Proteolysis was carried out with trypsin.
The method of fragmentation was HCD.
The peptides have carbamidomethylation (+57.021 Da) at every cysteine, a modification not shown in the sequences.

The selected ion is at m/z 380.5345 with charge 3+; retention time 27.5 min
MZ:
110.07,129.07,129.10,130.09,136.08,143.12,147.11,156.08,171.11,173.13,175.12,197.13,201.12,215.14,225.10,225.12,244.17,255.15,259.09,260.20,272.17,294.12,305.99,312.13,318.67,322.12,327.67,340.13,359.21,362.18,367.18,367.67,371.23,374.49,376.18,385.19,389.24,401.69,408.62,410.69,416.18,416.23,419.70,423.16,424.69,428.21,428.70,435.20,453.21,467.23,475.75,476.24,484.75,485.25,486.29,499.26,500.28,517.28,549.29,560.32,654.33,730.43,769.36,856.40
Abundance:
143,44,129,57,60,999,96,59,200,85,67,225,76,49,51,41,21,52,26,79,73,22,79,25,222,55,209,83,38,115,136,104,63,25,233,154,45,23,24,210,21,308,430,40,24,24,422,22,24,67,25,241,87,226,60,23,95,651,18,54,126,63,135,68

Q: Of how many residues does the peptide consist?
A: 11 residues.

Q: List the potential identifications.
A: GLLSN[Deamidated]HTGSPR
Assignment confidence: 0.99

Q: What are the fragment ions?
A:
y1	175.12
y2	272.17
y3	359.21
y4	416.23
y5	517.28
y6	654.33
y6^2	327.67
y7	769.36
y7^2	385.19
y8	856.40
y8^2	428.70
y9^2	485.25
b2	171.11
b4	371.23
y2-NH3	255.15
y5-H2O	499.26
y6-H2O^2	318.67
y7-H2O^2	376.18
y8-H2O^2	419.70
y9-H2O^2	476.24
a2	143.12
int(LS-CO)	173.13
int(LS)	201.12
int(SN[Deamidated]H-H2O)	322.12
int(SN[Deamidated]H)	340.13
int(LSN[Deamidated]H)	453.21
H immonium	110.07